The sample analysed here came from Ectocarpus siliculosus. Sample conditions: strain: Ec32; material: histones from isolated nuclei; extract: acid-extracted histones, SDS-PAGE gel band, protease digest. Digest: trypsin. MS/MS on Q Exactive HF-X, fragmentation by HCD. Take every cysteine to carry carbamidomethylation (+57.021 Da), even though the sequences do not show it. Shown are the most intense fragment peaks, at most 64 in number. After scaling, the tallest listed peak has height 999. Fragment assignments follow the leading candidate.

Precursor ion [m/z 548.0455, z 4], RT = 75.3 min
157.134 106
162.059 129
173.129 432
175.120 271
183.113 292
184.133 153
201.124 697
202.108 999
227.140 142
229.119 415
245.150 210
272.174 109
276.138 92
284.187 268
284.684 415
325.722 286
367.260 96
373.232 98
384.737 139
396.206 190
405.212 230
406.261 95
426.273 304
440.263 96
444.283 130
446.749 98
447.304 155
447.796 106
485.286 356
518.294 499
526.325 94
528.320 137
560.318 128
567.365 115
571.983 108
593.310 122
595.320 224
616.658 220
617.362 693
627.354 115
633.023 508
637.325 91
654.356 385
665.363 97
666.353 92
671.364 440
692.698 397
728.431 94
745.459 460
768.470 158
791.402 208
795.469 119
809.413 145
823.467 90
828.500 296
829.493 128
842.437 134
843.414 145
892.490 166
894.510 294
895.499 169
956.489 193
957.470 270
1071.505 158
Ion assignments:
- y1, 175.120
- y3, 405.212
- y4, 518.294
- y5, 617.362
- y6, 745.459
- y6++, 373.232
- y7, 892.490
- y7++, 446.749
- y9++, 560.318
- y16+++, 616.658
- y17+++, 654.356
- y18+++, 692.698
- b2, 229.119
- y6-NH3, 728.431
- y7-CH4SO, 828.500
- a2, 201.124
Best hit: LDLAGRDLTDNLM[Oxidation]KVLTER - firm, 99%
Modifications: oxidation on M13
Calculated monoisotopic mass: 2188.1522 Da
Mass error: +0.3 ppm
Bond coverage: 10 of 18
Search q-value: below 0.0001
Protein match: Actin (ACT1, D7FQK6)
Taxon: Ectocarpus siliculosus
Measured neutral mass: 2188.153 Da
Order not shown by the fragments: A4-D10, N11-L12, T17-E18